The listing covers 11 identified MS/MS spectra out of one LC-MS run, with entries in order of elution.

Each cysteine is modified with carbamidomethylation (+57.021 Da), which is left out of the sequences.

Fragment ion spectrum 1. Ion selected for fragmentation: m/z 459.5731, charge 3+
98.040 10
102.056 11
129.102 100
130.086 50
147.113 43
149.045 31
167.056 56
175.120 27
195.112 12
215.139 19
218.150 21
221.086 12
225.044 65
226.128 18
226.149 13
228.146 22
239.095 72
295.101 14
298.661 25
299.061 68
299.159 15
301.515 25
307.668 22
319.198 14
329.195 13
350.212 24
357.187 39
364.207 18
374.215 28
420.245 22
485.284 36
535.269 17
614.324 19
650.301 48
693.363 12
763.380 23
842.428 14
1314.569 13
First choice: RAEKELDDTTAK, 99%
What each peak is: 102.056: imm. E; 129.102: y(1)-H2O; 130.086: y(1)-NH3; 147.113: y(1); 218.150: y(2); 228.146: b(2); 298.661: b(5)-H2O++; 307.668: b(5)++; 319.198: y(3); 329.195: a(3); 357.187: b(3); 364.207: b(6)++; 420.245: y(4); 485.284: b(4); 535.269: y(5); 614.324: b(5); 650.301: y(6); 763.380: y(7); 842.428: b(7)

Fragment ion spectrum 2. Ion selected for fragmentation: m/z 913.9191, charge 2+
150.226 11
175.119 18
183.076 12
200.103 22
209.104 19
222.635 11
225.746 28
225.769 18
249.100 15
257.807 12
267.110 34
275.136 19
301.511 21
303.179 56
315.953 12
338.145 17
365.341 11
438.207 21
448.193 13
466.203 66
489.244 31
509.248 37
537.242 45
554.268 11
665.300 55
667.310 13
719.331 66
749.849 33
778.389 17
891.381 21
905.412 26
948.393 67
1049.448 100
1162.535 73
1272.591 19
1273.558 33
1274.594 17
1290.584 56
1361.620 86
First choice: AQEHAQLTGGDTEGEQR, 99%
What each peak is: 175.119: y(1); 183.076: b(2)-NH3; 200.103: b(2); 209.104: internal HA; 249.100: internal EH-H2O; 267.110: internal EH; 303.179: y(2); 338.145: internal EHA; 438.207: a(4); 448.193: b(4)-H2O; 466.203: b(4); 489.244: y(4); 509.248: a(5); 537.242: b(5); 665.300: b(6); 719.331: y(6); 749.849: y(14)++; 778.389: b(7); 891.381: y(8); 905.412: prec-NH3++; 948.393: y(9); 1049.448: y(10); 1162.535: y(11); 1272.591: y(12)-H2O; 1273.558: y(12)-NH3; 1290.584: y(12); 1361.620: y(13)

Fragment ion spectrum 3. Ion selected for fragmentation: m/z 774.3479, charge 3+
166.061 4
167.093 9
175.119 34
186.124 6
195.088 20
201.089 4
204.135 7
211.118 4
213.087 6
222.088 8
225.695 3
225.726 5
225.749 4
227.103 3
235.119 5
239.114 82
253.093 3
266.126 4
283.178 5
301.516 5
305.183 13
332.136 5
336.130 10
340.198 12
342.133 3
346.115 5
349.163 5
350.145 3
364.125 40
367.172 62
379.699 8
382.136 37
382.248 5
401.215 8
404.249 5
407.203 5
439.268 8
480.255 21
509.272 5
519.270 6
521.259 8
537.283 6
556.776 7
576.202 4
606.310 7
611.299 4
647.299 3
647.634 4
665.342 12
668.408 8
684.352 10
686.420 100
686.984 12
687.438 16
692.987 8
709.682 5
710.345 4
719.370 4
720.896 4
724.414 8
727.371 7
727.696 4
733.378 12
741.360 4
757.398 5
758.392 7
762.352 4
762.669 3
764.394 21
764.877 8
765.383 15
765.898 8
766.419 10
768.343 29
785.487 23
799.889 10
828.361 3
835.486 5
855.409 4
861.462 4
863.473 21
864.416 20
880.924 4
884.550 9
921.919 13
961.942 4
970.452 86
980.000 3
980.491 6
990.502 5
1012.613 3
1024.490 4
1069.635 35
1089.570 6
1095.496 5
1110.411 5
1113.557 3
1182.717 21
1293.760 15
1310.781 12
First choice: EDHPDEACGVVAGPEGSGRPER, 99%
What each peak is: 175.119: y(1); 342.133: internal PDE; 350.145: internal DHP; 364.125: b(3)-H2O; 379.699: y(7)++; 382.136: b(3); 401.215: y(3); 521.259: y(10)++; 556.776: y(11)++; 576.202: b(5)-H2O; 606.310: y(12)++; 647.299: y(19)+++; 647.634: y(19)+++ iso1; 684.352: y(14)++; 692.987: y(20)+++; 741.360: y(7)-NH3; 758.392: y(7); 768.343: prec-H2O+++; 799.889: y(16)++; 855.409: y(17)-H2O++; 864.416: y(17)++; 921.919: y(18)++; 961.942: y(19)-NH3++; 970.452: y(19)++; 1024.490: y(10)-NH3; 1110.411: b(10)

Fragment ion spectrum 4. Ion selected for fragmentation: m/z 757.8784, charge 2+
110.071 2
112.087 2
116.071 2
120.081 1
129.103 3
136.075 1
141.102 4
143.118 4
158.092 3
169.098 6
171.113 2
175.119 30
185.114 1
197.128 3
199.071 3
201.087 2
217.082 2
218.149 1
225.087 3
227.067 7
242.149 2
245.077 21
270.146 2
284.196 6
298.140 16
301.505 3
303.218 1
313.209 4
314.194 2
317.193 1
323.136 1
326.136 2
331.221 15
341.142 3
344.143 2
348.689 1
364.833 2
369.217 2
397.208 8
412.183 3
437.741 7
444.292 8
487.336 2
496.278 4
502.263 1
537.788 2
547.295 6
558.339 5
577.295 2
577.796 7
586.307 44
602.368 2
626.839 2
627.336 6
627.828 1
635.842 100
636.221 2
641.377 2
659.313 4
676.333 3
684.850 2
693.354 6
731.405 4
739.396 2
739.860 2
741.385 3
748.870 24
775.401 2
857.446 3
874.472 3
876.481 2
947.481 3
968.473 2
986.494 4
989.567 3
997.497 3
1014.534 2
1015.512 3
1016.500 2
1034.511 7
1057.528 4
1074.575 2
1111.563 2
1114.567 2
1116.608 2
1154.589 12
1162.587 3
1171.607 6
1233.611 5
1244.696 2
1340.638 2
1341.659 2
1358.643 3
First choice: EDVPAEVVESERR, 99%
What each peak is: 112.087: imm. R-NH3; 141.102: internal PA-CO; 158.092: y(1)-NH3; 169.098: internal PA; 175.119: y(1); 197.128: internal VP; 201.087: internal AE; 217.082: a(2); 227.067: b(2)-H2O; 245.077: b(2); 298.140: internal PAE; 313.209: y(2)-H2O; 314.194: y(2)-NH3; 326.136: b(3)-H2O; 331.221: y(2); 344.143: b(3); 397.208: internal VPAE; 437.741: y(7)++; 496.278: internal PAEVV; 502.263: y(8)++; 547.295: y(4); 577.796: y(10)-NH3++; 586.307: y(10)++; 626.839: y(11)-H2O++; 635.842: y(11)++; 659.313: y(5)-NH3; 676.333: y(5); 693.354: y(12)++; 748.870: prec-H2O++; 775.401: y(6); 857.446: y(7)-NH3; 874.472: y(7); 986.494: y(8)-NH3; 1057.528: y(9)-NH3; 1154.589: y(10)-NH3; 1171.607: y(10); 1340.638: b(12)

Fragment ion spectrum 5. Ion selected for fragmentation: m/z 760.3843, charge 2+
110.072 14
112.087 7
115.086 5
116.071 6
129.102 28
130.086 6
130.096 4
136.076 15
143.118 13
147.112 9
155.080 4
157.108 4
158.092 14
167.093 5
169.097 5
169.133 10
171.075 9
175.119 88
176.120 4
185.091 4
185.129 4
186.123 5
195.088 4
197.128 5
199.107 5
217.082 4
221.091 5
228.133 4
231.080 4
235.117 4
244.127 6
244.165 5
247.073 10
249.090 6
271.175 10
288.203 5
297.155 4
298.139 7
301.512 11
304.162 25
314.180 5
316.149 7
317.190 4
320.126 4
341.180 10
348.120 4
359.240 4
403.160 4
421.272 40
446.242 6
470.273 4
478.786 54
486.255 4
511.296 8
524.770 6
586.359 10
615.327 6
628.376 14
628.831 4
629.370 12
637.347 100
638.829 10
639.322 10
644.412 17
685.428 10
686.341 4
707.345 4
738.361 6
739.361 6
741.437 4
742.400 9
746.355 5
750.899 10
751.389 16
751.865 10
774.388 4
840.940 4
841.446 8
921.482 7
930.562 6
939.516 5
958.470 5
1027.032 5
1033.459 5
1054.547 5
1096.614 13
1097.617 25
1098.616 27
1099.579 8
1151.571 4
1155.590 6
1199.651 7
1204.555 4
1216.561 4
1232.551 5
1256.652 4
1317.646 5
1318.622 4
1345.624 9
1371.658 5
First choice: MDTTDDRVVQALR, 99%
What each peak is: 112.087: imm. R-NH3; 157.108: y(1)-H2O; 158.092: y(1)-NH3; 175.119: y(1); 185.129: internal AL; 217.082: internal DT; 228.133: internal VQ; 247.073: b(2); 271.175: y(2)-NH3; 288.203: y(2); 320.126: a(3); 348.120: b(3); 359.240: y(3); 421.272: y(7)++; 470.273: y(4)-NH3; 478.786: y(8)++; 586.359: y(5); 628.831: y(11)-NH3++; 637.347: y(11)++; 685.428: y(6); 686.341: y(12)-NH3++; 751.865: prec-NH3++; 1033.459: b(9); 1054.547: y(9)-NH3; 1155.590: y(10)-NH3; 1204.555: a(11); 1232.551: b(11); 1256.652: y(11)-NH3; 1317.646: a(12); 1345.624: b(12)

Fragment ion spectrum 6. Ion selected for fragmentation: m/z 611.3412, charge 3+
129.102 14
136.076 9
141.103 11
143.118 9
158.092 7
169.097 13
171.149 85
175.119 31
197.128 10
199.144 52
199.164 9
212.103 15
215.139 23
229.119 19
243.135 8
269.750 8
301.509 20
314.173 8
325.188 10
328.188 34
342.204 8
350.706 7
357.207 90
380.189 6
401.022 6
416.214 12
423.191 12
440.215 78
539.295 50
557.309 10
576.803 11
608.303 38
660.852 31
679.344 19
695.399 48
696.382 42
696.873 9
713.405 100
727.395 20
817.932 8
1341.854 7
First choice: VVEIAPAPNLDPGLRDR, 90%
What each peak is: 141.103: internal AP-CO; 158.092: y(1)-NH3; 169.097: internal AP; 171.149: a(2); 175.119: y(1); 199.144: b(2); 212.103: internal PN; 215.139: internal EI-CO; 229.119: internal VE; 243.135: internal EI; 314.173: internal EIA; 325.188: internal PNL; 328.188: b(3); 342.204: internal VEI; 357.207: y(6)++; 440.215: internal PNLD; 539.295: internal PGLRD; 576.803: y(10)++; 608.303: internal PAPNLD; 660.852: y(12)++; 695.399: y(6)-H2O; 696.382: y(13)++; 713.405: y(6)

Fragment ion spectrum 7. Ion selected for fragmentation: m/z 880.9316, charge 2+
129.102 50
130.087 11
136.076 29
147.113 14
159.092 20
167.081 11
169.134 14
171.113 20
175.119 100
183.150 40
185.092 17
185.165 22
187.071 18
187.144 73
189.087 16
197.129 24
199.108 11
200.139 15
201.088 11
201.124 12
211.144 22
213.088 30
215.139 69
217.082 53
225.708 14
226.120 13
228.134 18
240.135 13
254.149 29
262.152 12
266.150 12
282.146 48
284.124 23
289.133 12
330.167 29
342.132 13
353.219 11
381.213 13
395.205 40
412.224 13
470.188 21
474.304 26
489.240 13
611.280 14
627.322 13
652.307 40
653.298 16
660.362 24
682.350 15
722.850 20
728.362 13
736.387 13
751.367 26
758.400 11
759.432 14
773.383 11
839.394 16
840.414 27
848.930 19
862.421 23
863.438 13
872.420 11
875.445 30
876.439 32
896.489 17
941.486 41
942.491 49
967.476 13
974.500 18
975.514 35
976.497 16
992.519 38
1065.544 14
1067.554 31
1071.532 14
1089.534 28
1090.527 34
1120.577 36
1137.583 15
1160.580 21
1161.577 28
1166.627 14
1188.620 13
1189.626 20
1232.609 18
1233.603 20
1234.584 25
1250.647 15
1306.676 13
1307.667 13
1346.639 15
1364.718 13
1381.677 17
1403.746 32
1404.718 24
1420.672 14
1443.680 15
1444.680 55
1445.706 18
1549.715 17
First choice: WFGGM(ox)VGNHVADLVSR, 90%
What each peak is: 159.092: imm. W; 175.119: y(1); 262.152: y(2); 474.304: y(4); 660.362: y(6); 759.432: y(7); 848.930: prec-CH4SO++; 872.420: prec-NH3++; 896.489: y(8); 992.519: y(9)-H2O; 1067.554: y(10); 1166.627: y(11)
Likely co-fragmented peptide: SEIFTTAEDNQPSVQIQVYQGER (3+, m/z 880.43): 217.082: b(2); 330.167: b(3); 489.240: y(4); 652.307: y(5); 751.367: y(6); 1120.577: y(9); 1306.676: y(11)

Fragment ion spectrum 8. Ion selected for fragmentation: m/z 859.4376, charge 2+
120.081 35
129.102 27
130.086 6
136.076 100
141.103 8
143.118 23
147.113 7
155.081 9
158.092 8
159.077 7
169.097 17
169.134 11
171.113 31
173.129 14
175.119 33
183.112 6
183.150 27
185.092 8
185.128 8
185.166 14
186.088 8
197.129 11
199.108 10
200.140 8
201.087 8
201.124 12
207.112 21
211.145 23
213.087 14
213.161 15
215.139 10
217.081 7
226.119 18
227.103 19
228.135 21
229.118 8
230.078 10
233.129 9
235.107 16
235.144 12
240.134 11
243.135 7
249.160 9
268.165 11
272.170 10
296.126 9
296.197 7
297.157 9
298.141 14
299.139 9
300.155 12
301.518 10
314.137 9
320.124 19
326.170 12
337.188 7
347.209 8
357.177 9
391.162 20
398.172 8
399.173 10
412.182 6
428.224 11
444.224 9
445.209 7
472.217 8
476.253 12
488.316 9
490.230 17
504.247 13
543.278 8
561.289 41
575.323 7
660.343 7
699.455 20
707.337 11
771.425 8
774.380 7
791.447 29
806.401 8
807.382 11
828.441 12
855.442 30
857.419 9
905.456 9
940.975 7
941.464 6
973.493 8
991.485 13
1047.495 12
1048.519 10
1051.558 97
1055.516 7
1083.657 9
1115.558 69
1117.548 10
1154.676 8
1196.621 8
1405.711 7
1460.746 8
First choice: VAGFDIPYPPPM(ox)LER, 90%
What each peak is: 120.081: imm. F; 136.076: imm. Y; 143.118: a(2); 158.092: y(1)-NH3; 171.113: b(2); 175.119: y(1); 200.140: a(3); 228.135: b(3); 320.124: internal GFD; 326.170: internal DIP; 391.162: internal AGFD; 428.224: y(7)++; 472.217: b(5)-H2O; 490.230: b(5); 774.380: y(13)++; 791.447: y(7)-CH4SO; 855.442: y(7); 1051.558: y(9)-CH4SO; 1115.558: y(9)

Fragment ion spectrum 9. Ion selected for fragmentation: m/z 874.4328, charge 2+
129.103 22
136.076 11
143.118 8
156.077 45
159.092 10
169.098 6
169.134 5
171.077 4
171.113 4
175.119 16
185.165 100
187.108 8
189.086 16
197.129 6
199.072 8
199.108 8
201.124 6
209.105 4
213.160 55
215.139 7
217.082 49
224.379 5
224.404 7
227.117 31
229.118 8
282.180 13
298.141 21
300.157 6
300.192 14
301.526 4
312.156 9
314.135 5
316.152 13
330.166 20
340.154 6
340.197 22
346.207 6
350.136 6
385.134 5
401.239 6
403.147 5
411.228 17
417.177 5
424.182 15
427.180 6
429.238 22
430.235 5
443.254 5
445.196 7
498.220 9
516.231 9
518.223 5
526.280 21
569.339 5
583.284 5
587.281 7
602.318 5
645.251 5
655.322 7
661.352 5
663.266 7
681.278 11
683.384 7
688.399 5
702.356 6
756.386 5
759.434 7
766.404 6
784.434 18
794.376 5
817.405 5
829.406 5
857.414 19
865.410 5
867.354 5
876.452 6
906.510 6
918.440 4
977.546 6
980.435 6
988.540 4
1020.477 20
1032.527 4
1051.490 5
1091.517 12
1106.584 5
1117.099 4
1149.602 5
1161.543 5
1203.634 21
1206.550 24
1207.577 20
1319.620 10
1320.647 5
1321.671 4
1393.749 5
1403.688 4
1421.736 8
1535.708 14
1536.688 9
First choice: IVSEIDAYTTEWLAH, 99%
What each peak is: 136.076: imm. Y; 156.077: y(1); 159.092: imm. W; 169.098: internal VS-H2O; 185.165: a(2); 187.108: internal VS; 189.086: internal SE-CO; 199.072: internal SE-H2O; 201.124: internal ID-CO; 209.105: y(2)-H2O; 213.160: b(2); 217.082: internal SE; 227.117: y(2); 229.118: internal ID; 282.180: b(3)-H2O; 298.141: internal VSE-H2O; 300.157: internal IDA; 300.192: b(3); 312.156: internal SEI-H2O; 316.152: internal VSE; 330.166: internal SEI; 340.197: y(3); 350.136: internal DAY; 401.239: a(4); 411.228: b(4)-H2O; 417.177: internal TEW; 429.238: b(4); 445.196: internal SEID; 518.223: internal TTEW; 526.280: y(4); 655.322: y(5); 857.414: y(7); 865.410: prec-H2O++; 1020.477: y(8); 1091.517: y(9); 1206.550: y(10); 1319.620: y(11); 1535.708: y(13)

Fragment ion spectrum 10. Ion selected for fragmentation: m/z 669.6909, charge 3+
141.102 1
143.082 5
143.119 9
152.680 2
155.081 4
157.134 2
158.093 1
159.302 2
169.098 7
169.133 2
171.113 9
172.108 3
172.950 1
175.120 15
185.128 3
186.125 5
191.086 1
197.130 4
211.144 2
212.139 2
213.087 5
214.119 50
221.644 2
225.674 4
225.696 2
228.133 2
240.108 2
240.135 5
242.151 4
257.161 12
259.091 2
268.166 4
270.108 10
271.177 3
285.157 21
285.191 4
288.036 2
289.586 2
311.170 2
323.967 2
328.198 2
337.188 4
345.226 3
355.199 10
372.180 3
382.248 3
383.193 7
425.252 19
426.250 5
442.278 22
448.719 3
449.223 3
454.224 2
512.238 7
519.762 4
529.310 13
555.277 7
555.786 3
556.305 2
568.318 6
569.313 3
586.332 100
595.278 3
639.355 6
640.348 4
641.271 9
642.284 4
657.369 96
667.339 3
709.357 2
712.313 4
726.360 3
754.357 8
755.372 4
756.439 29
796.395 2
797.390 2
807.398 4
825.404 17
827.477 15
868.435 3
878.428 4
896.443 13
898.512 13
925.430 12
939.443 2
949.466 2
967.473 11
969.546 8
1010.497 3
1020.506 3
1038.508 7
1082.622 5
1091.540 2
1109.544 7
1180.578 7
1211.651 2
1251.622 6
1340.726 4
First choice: GGVAPDGIEELAAAVAGSPGLR, 99%
What each peak is: 141.102: internal AP-CO; 143.082: internal AA; 143.119: internal VA-CO; 155.081: internal PG; 157.134: internal LA-CO; 158.093: y(1)-NH3; 169.098: internal AP; 171.113: internal VA; 175.120: y(1); 185.128: internal LA; 186.125: a(3); 213.087: internal PD; 214.119: b(3); 221.644: y(4)++; 228.133: internal GVA; 242.151: internal AAV; 257.161: a(4); 259.091: internal EE; 268.166: internal VAP; 270.108: internal PDG; 271.177: y(2)-NH3; 285.157: b(4); 328.198: y(3)-NH3; 345.226: y(3); 355.199: internal SPGL; 372.180: internal IEE; 383.193: internal VAPD; 425.252: y(4)-NH3; 442.278: y(4); 512.238: internal PDGIE; 529.310: y(5); 568.318: y(6)-H2O; 569.313: y(6)-NH3; 586.332: y(6); 639.355: y(7)-H2O; 640.348: y(7)-NH3; 657.369: y(7); 667.339: b(8); 756.439: y(8); 796.395: b(9); 827.477: y(9); 898.512: y(10); 925.430: b(10); 969.546: y(11); 1020.506: b(11)-H2O; 1038.508: b(11); 1082.622: y(12); 1091.540: b(12)-H2O; 1109.544: b(12); 1180.578: b(13); 1211.651: y(13); 1251.622: b(14); 1340.726: y(14)

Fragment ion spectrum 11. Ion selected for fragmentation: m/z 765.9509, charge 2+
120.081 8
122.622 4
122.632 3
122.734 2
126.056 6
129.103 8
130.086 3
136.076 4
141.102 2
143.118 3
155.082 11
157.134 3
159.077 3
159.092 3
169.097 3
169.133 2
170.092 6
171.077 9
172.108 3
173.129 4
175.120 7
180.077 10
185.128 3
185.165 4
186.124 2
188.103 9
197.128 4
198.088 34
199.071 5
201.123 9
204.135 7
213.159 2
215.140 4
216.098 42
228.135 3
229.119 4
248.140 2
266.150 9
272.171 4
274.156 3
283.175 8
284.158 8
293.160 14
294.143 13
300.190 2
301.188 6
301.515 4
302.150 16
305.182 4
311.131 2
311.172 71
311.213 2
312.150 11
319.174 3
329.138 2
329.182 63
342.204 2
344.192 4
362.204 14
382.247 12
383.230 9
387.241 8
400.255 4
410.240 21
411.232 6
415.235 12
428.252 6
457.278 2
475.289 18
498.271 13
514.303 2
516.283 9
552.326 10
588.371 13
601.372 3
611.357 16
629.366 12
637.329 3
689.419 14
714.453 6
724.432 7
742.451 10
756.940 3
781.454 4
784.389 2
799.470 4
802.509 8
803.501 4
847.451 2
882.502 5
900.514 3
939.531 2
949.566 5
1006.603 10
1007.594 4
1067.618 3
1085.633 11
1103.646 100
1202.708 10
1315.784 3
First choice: QSIVPGFLTLIGTGK, 99%
What each peak is: 120.081: imm. F; 129.103: y(1)-H2O; 130.086: y(1)-NH3; 155.082: internal PG; 159.077: internal GT; 169.133: internal VP-CO; 173.129: internal SI-CO; 185.165: internal IV-CO; 186.124: y(2)-H2O; 188.103: a(2); 197.128: internal VP; 198.088: b(2)-H2O; 199.071: b(2)-NH3; 201.123: internal SI; 204.135: y(2); 213.159: internal IV; 215.140: internal LT; 216.098: b(2); 300.190: internal SIV; 301.188: a(3); 302.150: internal PGF; 305.182: y(3); 311.172: b(3)-H2O; 329.182: b(3); 344.192: y(4)-H2O; 362.204: y(4); 400.255: a(4); 410.240: b(4)-H2O; 415.235: internal PGFL; 428.252: b(4); 457.278: y(5)-H2O; 475.289: y(5); 516.283: internal PGFLT; 552.326: y(11)++; 588.371: y(6); 629.366: internal PGFLTL; 689.419: y(7); 756.940: prec-H2O++; 802.509: y(8); 949.566: y(9); 1006.603: y(10); 1085.633: y(11)-H2O; 1103.646: y(11); 1202.708: y(12)

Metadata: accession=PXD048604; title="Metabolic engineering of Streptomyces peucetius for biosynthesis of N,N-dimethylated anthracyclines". The sample originates from Streptomyces peucetius subsp. caesius. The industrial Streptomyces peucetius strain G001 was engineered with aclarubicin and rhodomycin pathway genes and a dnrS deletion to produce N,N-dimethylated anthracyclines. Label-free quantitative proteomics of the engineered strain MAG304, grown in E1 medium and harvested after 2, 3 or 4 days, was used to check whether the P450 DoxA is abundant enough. The digestion used trypsin. Acquisition: HCD on Q Exactive HF.